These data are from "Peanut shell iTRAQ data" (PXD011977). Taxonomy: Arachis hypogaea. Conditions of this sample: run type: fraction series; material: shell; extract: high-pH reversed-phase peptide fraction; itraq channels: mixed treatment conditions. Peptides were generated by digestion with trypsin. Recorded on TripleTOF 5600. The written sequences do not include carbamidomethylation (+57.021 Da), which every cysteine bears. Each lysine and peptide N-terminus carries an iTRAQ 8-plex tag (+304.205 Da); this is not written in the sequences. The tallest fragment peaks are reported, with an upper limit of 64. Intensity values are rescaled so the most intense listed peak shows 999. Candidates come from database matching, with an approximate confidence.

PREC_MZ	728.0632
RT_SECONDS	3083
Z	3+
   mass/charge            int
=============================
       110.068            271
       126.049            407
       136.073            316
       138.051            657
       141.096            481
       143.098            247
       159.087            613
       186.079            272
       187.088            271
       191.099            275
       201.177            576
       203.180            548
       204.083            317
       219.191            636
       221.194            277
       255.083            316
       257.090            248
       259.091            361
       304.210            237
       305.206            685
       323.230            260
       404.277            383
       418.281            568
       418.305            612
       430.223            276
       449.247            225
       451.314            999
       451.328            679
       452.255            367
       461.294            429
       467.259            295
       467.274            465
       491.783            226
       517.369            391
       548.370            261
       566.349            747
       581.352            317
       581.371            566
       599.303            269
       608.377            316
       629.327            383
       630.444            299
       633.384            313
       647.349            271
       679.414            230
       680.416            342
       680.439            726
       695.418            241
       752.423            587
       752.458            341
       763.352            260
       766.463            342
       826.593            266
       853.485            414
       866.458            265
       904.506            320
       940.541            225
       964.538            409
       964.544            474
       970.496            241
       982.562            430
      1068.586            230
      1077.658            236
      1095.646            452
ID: LYVTNSLFSTWDK (confident, 99%)
Formula: C88[13C]14H156N22[15N]2O28
Precursor mass error: -11.6 ppm
Share of listed intensity explained: 25%
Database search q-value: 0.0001
Measured neutral mass: 2181.168 Da
Labelled peaks: 451.314 (y1) | 566.349 (y2) | 680.439 (b3) | 418.305 (b1) | 752.423 (y3) | 1095.646 (b7) | 982.562 (b6) | 853.485 (y4) | 964.538 (b6-H2O) | 581.352 (b2) | 136.073 (immonium Y) | 449.247 (int. LFST)